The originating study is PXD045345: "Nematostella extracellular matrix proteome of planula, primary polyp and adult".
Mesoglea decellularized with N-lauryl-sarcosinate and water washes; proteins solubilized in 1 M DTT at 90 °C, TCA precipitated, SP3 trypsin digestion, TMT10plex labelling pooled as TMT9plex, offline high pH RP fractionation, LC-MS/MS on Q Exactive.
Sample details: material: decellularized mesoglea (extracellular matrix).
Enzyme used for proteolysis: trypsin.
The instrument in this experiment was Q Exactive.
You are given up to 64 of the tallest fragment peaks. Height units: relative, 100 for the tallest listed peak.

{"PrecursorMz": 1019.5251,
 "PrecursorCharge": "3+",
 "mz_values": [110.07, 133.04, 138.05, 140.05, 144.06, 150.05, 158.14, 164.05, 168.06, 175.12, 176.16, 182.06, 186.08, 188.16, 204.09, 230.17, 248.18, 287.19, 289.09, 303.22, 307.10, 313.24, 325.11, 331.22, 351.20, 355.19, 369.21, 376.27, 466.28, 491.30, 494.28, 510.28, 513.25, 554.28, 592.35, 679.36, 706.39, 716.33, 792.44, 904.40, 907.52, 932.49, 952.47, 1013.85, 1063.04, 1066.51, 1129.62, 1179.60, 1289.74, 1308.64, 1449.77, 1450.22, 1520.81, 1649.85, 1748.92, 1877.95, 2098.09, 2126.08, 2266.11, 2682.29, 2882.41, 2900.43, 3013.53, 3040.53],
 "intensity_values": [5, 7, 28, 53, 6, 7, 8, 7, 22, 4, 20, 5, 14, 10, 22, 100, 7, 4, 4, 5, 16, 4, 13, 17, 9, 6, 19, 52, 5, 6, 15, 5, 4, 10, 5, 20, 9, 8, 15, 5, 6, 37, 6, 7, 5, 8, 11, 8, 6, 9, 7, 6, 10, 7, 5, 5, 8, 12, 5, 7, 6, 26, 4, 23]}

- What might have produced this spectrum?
  [TMT6plex]-TYANLC[Carbamidomethyl]NLEVEAC[Carbamidomethyl]K[TMT6plex]PENTDK[TMT6plex] (99%)

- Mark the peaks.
  y1 = 376.27, y2 = 491.30, y3 = 592.35, y4 = 706.39, y6 = 932.49, y7 = 1289.74, y8 = 1449.77, y9 = 1520.81, y10 = 1649.85, y11 = 1748.92, y12 = 1877.95, b1 = 331.22, b2 = 494.28, b4 = 679.36, b5 = 792.44, b6 = 952.47, b7 = 1066.51, b8 = 1179.60, b9 = 1308.64, b14^2+ = 1063.04, a1 = 303.22, a2 = 466.28, p-17^3+ = 1013.85, imm(C(cam)) = 133.04, intact tag = 230.17

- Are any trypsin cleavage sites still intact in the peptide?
  Zero.

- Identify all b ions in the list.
  b1, b2, b4, b5, b6, b7, b8, b9 and b14.